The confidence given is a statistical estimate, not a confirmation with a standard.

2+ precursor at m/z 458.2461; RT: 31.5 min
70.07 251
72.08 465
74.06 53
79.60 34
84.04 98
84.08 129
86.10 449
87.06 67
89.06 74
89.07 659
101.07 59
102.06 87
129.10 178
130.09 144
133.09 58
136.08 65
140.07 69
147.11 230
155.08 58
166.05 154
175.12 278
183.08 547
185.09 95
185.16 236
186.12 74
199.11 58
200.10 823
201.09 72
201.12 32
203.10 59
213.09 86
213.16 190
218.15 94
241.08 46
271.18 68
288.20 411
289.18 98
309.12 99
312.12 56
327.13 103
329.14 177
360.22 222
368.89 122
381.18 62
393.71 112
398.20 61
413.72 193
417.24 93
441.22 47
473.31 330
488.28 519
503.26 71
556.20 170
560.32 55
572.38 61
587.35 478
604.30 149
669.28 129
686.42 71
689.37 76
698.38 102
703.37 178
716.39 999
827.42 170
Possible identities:
- AQEVAELR - 99%
Chemical formula: C38H66N12O14; Explained intensity: 53%; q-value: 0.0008; Order not shown by the fragments: A1-Q2
Peak identities:
72.08: V immonium
84.04: E-H2O immonium
86.10: L/I immonium
101.07: Q immonium
102.06: E immonium
175.12: y1
183.08: b2-NH3
200.10: b2
201.09: internal AE
271.18: y2-NH3
288.20: y2
312.12: b3-NH3
329.14: b3
413.72: y7-H2O++
417.24: y3
488.28: y4
587.35: y5
698.38: y6-H2O
716.39: y6
827.42: y7-NH3
Likely also present: ETNVLAAAK (2+), giving y1 147.11, y2 218.15, y4 360.22, y5 473.31, y6 572.38, y7 686.42

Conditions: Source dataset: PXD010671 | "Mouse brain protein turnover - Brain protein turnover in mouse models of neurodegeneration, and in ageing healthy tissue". Species sampled: Mus musculus. Sample conditions: medium: heavy lysine (13C6-lysine) diet. Protein cleavage by trypsin. Run on Q Exactive, fragmented with HCD.